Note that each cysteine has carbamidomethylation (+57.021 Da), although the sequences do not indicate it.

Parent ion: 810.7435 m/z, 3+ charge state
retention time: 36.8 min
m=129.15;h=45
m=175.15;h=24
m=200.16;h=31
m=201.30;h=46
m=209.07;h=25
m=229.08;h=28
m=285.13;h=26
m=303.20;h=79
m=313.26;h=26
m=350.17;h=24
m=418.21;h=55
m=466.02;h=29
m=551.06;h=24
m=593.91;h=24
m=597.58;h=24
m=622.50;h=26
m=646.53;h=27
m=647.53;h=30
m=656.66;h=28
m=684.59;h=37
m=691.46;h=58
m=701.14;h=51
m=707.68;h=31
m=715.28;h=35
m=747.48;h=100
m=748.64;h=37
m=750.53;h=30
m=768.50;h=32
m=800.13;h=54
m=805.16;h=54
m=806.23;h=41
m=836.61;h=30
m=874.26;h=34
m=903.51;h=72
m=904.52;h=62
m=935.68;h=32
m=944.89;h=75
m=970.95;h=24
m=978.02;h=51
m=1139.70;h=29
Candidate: VEDKNVHIGPSDHVAWLDDRK
Posterior probability: 99%
PTMs: none; Precursor mass error: -0.0 ppm; Explained intensity: 35%; Bonds covered: 8 of 20; Organism: Mycolicibacterium smegmatis
Assignments:
303.20 → y(2)
903.51 → y(7)
418.21 → y(3)
800.13 → b(15)^2
201.30 → a(2)
129.15 → y(1)-18
715.28 → b(13)^2
935.68 → b(8)
1139.70 → y(9)
229.08 → b(2)
646.53 → b(12)^2 or y(5)
285.13 → y(2)-18
970.95 → y(17)-18^2

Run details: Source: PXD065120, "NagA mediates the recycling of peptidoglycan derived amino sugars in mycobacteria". The sample under study is from Mycolicibacterium smegmatis. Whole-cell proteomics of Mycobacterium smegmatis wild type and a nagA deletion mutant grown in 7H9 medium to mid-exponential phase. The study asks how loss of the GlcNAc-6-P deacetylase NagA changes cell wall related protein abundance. Conditions of this sample: material: whole cells; medium: Middlebrook 7H9; time: mid-exponential phase (OD600 0.8); genotype: wild type. Proteins were cut into peptides with trypsin. Spectra were acquired on Orbitrap Fusion. Expect fragment mass errors of up to 0.5 m/z.